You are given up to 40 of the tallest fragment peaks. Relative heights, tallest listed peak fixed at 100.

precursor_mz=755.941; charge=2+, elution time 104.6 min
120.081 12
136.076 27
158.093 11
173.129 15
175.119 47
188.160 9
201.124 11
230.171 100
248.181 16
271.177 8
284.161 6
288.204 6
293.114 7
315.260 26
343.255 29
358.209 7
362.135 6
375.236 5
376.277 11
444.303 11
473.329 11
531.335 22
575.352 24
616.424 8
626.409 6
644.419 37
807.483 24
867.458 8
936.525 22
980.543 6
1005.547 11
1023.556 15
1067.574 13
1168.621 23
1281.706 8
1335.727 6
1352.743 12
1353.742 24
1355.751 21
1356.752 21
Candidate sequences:
1. (tmt)-LTSLYESLSLR [0.99]
Molecular formula: C65[13C]4H116N15[15N]O21
Calculated mass: 1509.8605 Da
Backbone bonds with an ion: 10 of 10
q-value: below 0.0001
Taxon: Mus musculus
Ion assignments: y1 at 175.119; y2 at 288.204; y3 at 375.236; y5 at 575.352; y7 at 867.458; y8 at 980.543; y9 at 1067.574; y10 at 1168.621; b1 at 343.255; b2 at 444.303; b3 at 531.335; b4 at 644.419; b5 at 807.483; b6 at 936.525; b7 at 1023.556; y1-NH3 at 158.093; y2-NH3 at 271.177; y3-NH3 at 358.209; b4-H2O at 626.409; b7-H2O at 1005.547; a1 at 315.260; a4 at 616.424; int. SL-CO at 173.129; int. SL at 201.124; int. YE at 293.114; immonium Y at 136.076; tag ion at 230.171

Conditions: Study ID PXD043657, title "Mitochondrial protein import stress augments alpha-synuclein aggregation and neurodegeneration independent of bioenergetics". The sample analysed here came from Mus musculus. Conditions of this sample: material: spinal cord, Triton X-100 insoluble fraction; extract: 0.5% Triton X-100 insoluble fraction. Enzyme: trypsin. The peptides were measured on Orbitrap Fusion Lumos.